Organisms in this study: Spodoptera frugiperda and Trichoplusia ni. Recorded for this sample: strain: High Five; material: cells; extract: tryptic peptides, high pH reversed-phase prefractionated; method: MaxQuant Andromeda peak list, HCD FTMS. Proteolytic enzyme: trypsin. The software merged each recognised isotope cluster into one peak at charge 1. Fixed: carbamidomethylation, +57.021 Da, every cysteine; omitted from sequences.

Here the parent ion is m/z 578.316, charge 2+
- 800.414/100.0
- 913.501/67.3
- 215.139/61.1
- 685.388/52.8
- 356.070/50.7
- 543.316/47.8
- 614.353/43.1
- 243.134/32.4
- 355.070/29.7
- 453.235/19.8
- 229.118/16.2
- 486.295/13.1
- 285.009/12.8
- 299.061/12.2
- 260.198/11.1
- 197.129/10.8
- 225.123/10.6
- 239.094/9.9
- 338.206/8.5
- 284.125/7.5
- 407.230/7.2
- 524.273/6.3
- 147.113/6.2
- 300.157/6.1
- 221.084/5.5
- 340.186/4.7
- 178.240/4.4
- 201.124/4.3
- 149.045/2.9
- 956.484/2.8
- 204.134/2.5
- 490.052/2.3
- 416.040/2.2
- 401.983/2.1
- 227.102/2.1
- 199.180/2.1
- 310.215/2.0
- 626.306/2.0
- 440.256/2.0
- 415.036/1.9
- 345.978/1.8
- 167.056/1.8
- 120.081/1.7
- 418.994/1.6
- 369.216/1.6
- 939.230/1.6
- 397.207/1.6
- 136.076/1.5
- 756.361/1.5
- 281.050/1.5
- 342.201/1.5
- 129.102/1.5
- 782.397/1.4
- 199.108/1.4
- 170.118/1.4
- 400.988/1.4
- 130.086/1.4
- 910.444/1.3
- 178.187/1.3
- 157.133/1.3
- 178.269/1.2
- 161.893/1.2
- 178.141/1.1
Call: ELLDAAGPELK (confidence 0.99)
Modified residues: none; Share of listed intensity explained: 73%; Bond coverage: 8 of 10; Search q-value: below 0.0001; Precursor neutral mass: 1154.617 Da; Stretches of unproven order: E1-L2, P8-E9
Peak labels: 129.102 y1-H2O; 130.086 y1-NH3; 147.113 y1; 199.108 int. PE-CO; 201.124 int. LD-CO; 215.139 a2; 225.123 b2-H2O; 227.102 int. PE; 229.118 int. LD; 243.134 b2; 260.198 y2; 284.125 int. GPE; 300.157 int. LDA; 338.206 b3-H2O; 340.186 int. PEL; 342.201 int. LLD; 397.207 int. GPEL; 453.235 b4-H2O; 486.295 y4; 524.273 b5-H2O; 543.316 y5; 614.353 y6; 685.388 y7; 782.397 y8-H2O; 800.414 y8; 913.501 y9